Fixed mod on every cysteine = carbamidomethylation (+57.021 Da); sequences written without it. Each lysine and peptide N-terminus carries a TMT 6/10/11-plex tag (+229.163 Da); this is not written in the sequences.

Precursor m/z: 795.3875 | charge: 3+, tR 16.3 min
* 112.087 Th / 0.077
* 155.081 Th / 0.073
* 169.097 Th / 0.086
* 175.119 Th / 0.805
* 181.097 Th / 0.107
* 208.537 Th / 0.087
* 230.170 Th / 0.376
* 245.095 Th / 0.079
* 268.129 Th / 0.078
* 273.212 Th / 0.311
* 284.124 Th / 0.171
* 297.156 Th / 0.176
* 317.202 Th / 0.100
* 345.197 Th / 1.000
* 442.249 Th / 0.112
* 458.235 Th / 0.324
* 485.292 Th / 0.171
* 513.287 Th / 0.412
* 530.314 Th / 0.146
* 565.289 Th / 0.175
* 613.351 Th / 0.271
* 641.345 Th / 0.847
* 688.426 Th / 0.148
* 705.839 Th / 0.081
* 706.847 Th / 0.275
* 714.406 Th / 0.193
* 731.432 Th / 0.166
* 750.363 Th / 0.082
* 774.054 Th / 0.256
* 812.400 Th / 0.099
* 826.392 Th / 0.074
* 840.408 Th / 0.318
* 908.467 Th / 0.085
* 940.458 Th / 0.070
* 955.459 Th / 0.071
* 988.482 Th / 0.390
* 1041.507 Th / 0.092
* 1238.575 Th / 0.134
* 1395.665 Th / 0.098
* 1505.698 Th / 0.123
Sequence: DPAQPM(+15.99)SPGEATQSGARPADR
Est. probability: 99%
Mods: oxidation on M6; Calculated mass: 2383.1389 Da; Share of listed intensity explained: 73%; Bond coverage: 10 of 20; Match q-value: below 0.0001; Taxon: Homo sapiens; Measured neutral mass: 2383.141 Da; Residues whose order the peaks leave open: P5-M6, P8-E10, A11-R17, A19-D20
Peak identities:
* 112.087 Th / 0.077 <immonium R-NH3>
* 155.081 Th / 0.073 <internal PG>
* 169.097 Th / 0.086 <internal PA>
* 175.119 Th / 0.805 <y1+>
* 181.097 Th / 0.107 <y3++>
* 208.537 Th / 0.087 <unknown>
* 230.170 Th / 0.376 <tag ion>
* 245.095 Th / 0.079 <internal PM(+15.99)>
* 268.129 Th / 0.078 <unknown>
* 273.212 Th / 0.311 <unknown>
* 284.124 Th / 0.171 <internal PGE>
* 297.156 Th / 0.176 <internal PAQ>
* 317.202 Th / 0.100 <a1+>
* 345.197 Th / 1.000 <b1+>
* 442.249 Th / 0.112 <b2+>
* 458.235 Th / 0.324 <y4+>
* 485.292 Th / 0.171 <a3+>
* 513.287 Th / 0.412 <b3+>
* 530.314 Th / 0.146 <unknown>
* 565.289 Th / 0.175 <y11++>
* 613.351 Th / 0.271 <a4+>
* 641.345 Th / 0.847 <b4+>
* 688.426 Th / 0.148 <unknown>
* 705.839 Th / 0.081 <unknown>
* 706.847 Th / 0.275 <y14++>
* 714.406 Th / 0.193 <unknown>
* 731.432 Th / 0.166 <unknown>
* 750.363 Th / 0.082 <y15++>
* 774.054 Th / 0.256 <prec-CH4SO+++>
* 812.400 Th / 0.099 <y8-NH3+>
* 826.392 Th / 0.074 <unknown>
* 840.408 Th / 0.318 <unknown>
* 908.467 Th / 0.085 <b7-CH4SO+>
* 940.458 Th / 0.070 <y9-NH3+>
* 955.459 Th / 0.071 <unknown>
* 988.482 Th / 0.390 <unknown>
* 1041.507 Th / 0.092 <y10-NH3+>
* 1238.575 Th / 0.134 <unknown>
* 1395.665 Th / 0.098 <y14-NH3+>
* 1505.698 Th / 0.123 <unknown>

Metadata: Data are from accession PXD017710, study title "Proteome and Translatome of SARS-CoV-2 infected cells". This one is from Homo sapiens. Sample details: run type: fraction series; material: cells; fraction: 2. The digesting enzyme was trypsin. Acquired on Q Exactive HF with HCD.